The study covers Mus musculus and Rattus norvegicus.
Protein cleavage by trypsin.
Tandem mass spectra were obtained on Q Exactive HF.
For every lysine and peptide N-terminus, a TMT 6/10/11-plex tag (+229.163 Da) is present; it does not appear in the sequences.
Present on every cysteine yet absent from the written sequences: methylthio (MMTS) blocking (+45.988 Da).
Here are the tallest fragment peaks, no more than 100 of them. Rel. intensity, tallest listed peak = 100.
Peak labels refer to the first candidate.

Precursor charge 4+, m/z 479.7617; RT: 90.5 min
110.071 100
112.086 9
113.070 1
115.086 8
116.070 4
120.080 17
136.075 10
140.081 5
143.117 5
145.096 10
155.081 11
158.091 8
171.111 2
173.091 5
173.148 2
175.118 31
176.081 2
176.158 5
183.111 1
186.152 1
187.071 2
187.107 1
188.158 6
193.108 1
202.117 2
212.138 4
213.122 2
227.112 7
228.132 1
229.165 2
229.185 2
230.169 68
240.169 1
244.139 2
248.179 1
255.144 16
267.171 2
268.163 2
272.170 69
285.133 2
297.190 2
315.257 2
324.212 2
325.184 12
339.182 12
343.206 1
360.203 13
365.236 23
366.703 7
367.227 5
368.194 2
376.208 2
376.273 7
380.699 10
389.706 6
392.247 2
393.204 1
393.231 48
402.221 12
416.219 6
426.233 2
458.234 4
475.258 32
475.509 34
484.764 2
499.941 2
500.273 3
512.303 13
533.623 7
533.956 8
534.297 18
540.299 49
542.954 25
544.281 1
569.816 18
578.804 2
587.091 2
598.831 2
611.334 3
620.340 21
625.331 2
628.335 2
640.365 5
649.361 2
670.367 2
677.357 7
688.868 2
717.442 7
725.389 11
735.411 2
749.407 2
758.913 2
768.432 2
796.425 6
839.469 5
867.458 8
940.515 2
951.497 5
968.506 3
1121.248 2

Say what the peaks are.
175.12	y(1)
272.17	y(2)
458.23	y(4)
628.34	y(6)
725.39	y(7)
484.76	y(9)++
534.30	y(10)++
569.82	y(11)++
620.34	y(12)++
688.87	y(13)++
393.23	b(1)
540.30	b(2)
677.36	b(3)
339.18	b(3)++
389.71	b(4)++
158.09	y(1)-NH3
255.14	y(2)-NH3
951.50	y(9)-NH3
611.33	y(12)-H2O++
380.70	b(4)-H2O++
416.22	b(5)-H2O++
749.41	b(12)-H2O++
365.24	a(1)
512.30	a(2)
649.36	a(3)
475.26	prec-H2O++++
475.51	prec-NH3++++
143.12	AV-CO internal
145.10	TA-CO internal
155.08	PG internal
171.11	AV internal
173.09	TA internal
187.07	GE internal
187.11	VS internal
228.13	GLG internal
244.14	SR internal
268.16	PGL internal
285.13	FH internal
325.18	PGLG internal
343.21	VSR internal
110.07	immonium H
112.09	immonium R-NH3
120.08	immonium F
136.08	immonium Y
230.17	tag ion

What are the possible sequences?
YFHTAVSRPGLGEPR (very strong, 99%)

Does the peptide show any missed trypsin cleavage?
It has none.

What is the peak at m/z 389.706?
m/z 389.706 = b(4)++; the first 4 residues (YFHT), charge 2+.

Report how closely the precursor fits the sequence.
The deviation from the calculated m/z of 479.7640 is -4.7 ppm.